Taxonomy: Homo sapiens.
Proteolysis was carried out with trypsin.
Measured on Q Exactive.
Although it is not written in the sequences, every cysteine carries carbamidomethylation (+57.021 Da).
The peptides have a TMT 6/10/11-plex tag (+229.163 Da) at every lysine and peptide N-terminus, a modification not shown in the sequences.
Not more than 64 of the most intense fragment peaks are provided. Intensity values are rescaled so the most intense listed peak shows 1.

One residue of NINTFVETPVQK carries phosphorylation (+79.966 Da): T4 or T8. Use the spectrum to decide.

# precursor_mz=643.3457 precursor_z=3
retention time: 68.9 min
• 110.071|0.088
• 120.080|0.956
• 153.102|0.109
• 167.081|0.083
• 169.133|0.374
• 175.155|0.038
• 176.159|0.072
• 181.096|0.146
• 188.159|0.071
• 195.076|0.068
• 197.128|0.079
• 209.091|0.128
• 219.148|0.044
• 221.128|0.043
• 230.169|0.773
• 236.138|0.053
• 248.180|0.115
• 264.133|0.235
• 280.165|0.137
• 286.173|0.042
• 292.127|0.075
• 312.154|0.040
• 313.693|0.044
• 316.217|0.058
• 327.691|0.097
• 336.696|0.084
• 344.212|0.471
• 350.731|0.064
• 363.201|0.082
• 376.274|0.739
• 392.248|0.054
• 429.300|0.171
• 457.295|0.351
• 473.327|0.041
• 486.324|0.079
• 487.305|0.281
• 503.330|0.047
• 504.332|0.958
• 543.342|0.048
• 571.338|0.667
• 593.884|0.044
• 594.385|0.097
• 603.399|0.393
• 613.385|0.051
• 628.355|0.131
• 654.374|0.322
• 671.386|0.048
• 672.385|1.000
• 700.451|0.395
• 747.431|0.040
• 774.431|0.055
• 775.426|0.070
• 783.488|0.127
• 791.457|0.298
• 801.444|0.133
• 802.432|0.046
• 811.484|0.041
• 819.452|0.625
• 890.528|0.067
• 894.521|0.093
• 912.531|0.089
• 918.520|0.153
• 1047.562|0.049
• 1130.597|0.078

The modification is placed on T8, which gives NINTFVET(+79.97)PVQK. The ion evidence from b4 at 672.385, b5 at 819.452 and b6 at 918.520 matches a modified T8 and not a modification on T4.

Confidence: 99%
Fragment annotation:
120.080  imm. F
169.133  internal-PV-CO
197.128  internal-PV
230.169  tag ion
316.217  a1
344.212  b1
350.731  y4(2+)
376.274  y1
392.248  y5-H3PO4(2+)
429.300  a2
457.295  b2
486.324  y2-H2O
487.305  y2-NH3
504.332  y2
543.342  a3
571.338  b3
603.399  y3
654.374  b4-H2O
672.385  b4
700.451  y4
783.488  y5-H3PO4
791.457  a5
801.444  b5-H2O
802.432  b5-NH3
819.452  b5
890.528  a6
912.531  y6-H3PO4
918.520  b6
1047.562  b7
1130.597  b8-H3PO4